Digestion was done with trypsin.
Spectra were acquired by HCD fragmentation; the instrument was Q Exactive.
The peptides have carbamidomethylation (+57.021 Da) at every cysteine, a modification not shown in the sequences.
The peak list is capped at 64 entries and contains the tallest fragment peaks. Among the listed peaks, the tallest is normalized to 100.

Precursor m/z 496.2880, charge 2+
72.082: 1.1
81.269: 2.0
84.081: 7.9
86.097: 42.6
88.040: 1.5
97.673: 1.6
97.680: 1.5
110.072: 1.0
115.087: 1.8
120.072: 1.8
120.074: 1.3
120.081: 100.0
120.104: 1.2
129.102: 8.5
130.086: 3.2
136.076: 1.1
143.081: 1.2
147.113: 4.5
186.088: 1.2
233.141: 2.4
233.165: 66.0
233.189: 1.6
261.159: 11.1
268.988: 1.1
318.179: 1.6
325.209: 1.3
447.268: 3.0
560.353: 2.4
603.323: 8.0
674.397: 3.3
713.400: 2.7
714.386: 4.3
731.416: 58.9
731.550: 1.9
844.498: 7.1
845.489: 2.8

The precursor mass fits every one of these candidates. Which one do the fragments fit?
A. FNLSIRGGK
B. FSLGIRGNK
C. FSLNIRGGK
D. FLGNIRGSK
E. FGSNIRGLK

(D)
The counts of b and y ions that match are 4 for A, 6 for B, 4 for C, 8 for D and 2 for E.

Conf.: near certain, 99%
Labelled peaks: 120.081 Imm-F; 233.165 a(2); 731.416 y(7); 86.097 Imm-L/I; 261.159 b(2); 129.102 y(1)-H2O; 84.081 Imm-K-NH3; 844.498 y(8); 147.113 y(1); 714.386 y(7)-NH3; 674.397 y(6); 130.086 y(1)-NH3; 447.268 y(4); 713.400 y(7)-H2O; 560.353 y(5); 318.179 b(3)